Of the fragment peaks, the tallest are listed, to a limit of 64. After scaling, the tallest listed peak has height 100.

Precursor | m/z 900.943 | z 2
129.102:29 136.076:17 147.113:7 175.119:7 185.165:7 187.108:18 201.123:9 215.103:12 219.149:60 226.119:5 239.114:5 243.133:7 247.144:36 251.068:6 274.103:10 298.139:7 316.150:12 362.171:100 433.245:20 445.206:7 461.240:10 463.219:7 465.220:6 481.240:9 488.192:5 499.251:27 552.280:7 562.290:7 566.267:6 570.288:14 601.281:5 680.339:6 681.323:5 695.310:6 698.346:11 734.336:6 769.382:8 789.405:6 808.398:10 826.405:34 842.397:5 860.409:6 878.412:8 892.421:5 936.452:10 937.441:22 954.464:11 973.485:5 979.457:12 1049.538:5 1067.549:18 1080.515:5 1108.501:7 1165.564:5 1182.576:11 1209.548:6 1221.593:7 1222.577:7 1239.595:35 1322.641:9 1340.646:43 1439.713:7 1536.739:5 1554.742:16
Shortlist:
1. FVDVTGDLQGAQAHTEL - 0.99
Mods: none | Chemical formula: C78H121N21O28 | Monoisotopic mass: 1799.8690 Da | Measured neutral mass: 1799.871 Da | Order taken from the database: F1-V2, H14-L17
Ions assigned: 362.17 b3+, 219.15 a2+, 1340.65 y13+, 247.14 b2+, 1239.60 y12+, 826.41 y8+, 499.25 y4+, 937.44 y9-NH3+, 433.25 a4+, 1067.55 y10+, 187.11 int VD-CO, 1554.74 y15+, 570.29 y5+, 316.15 int DVT, 215.10 int VD, 954.46 y9+, 698.35 y6+, 1182.58 y11+, 274.10 int TGD, 936.45 y9-H2O+, 461.24 b4+, 808.40 y8-H2O+, 481.24 y4-H2O+, 201.12 int VT, 1322.64 y13-H2O+, 769.38 y7+, 562.29 b5+, 243.13 y2-H2O+, 1221.59 y12-H2O+, 1222.58 y12-NH3+, 552.28 y5-H2O+, 298.14 int DVT-H2O, 680.34 y6-H2O+, 734.34 b7+, 239.11 int HT, 892.42 precursor-NH3++, 681.32 y6-NH3+, 1049.54 y10-H2O+, 1536.74 y15-H2O+

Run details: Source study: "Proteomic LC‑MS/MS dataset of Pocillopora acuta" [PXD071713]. Sample from Pocillopora acuta. The sample: material: whole larvae (pool of 10); time: planula larva. Proteins were proteolysed with trypsin. MS2 spectra: HCD, acquired on Q Exactive HF.